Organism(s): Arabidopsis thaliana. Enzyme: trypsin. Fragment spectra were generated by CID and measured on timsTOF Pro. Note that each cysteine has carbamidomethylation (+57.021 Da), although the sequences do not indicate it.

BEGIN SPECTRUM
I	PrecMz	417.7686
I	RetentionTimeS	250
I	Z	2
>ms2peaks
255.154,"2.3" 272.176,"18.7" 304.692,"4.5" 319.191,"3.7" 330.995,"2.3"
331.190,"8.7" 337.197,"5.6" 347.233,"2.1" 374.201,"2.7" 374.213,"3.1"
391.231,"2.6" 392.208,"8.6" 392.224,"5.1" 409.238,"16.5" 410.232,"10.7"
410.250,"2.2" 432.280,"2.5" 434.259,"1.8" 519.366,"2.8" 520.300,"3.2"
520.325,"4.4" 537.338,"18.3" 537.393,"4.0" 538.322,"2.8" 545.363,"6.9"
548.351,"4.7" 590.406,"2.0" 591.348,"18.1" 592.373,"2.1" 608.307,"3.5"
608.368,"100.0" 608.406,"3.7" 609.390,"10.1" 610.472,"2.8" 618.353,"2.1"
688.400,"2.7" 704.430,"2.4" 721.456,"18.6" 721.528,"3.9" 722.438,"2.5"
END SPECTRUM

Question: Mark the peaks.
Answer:
608.368	y5
272.176	y2
721.456	y6
591.348	y5-NH3
409.238	y3
392.208	y3-NH3
545.363	b5-H2O
337.197	internal AKH
520.300	y4-NH3
704.430	y6-NH3

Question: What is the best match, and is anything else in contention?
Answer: IIAKHPR
Posterior probability: 90%
Other possibilities: n/a

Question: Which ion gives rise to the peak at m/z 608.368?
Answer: The m/z 608.368 peak is y5, meaning the last 5 residues (AKHPR), charge 1+.

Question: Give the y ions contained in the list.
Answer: y2, y3, y5 and y6.